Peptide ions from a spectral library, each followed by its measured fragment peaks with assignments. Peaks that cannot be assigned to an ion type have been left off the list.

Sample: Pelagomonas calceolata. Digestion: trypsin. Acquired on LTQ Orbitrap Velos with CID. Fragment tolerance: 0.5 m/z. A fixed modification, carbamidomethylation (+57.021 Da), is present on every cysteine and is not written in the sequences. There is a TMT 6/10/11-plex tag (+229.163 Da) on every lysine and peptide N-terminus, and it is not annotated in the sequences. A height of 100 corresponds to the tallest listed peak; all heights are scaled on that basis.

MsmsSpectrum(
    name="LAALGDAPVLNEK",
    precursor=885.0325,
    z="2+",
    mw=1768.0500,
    ms2=[
    (315.24,7,"a1"),
    (343.25,17,"b1"),
    (376.43,16,"y1"),
    (414.29,21,"b2"),
    (415.29,4,"b2 13C"),
    (457.30,7,"a3"),
    (485.35,36,"b3"),
    (486.35,8,"b3 13C"),
    (505.47,8,"y2"),
    (570.44,4,"a4"),
    (598.47,26,"b4"),
    (599.59,7,"b4 13C"),
    (619.46,12,"y3"),
    (620.61,6,"y3 13C"),
    (655.52,10,"b5"),
    (732.51,15,"y4"),
    (770.52,100,"b6"),
    (771.50,38,"b6 13C"),
    (831.59,6,"y5"),
    (841.57,30,"b7"),
    (842.61,13,"b7 13C"),
    (928.65,42,"y6"),
    (929.71,16,"y6 13C"),
    (982.56,6,"y7-NH3"),
    (999.71,67,"y7"),
    (1000.68,39,"y7 13C"),
    (1037.80,5,"b9"),
    (1114.74,10,"y8"),
    (1150.84,4,"b10"),
    (1171.76,41,"y9"),
    (1172.76,18,"y9 13C"),
    (1284.73,14,"y10"),
    (1285.86,10,"y10 13C"),
    (1355.83,11,"y11"),
    (1356.82,5,"y11 13C"),
    (1426.85,15,"y12"),
    (1427.87,10,"y12 13C")
]
)
Reliability: 99%